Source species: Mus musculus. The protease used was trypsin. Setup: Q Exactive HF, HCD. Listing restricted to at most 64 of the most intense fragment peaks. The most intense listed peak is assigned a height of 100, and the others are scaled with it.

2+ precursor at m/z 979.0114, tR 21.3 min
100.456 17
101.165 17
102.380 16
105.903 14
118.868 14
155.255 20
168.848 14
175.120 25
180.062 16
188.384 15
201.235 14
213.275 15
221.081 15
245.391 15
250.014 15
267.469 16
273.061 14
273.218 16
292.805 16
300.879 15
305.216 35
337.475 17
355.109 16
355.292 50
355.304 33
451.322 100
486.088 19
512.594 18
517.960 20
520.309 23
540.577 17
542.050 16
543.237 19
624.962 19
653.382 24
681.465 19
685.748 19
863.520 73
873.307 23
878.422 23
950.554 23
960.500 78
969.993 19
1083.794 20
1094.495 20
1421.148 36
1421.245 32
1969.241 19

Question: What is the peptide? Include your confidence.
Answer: [TMTpro]-SQGGEDESPLSDK[TMTpro] - 99%

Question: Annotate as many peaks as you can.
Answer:
305.216 cleaved tag
451.322 y1+
520.309 b2+
653.382 y3+
863.520 y5+
878.422 b6+
950.554 y6+
1094.495 b8+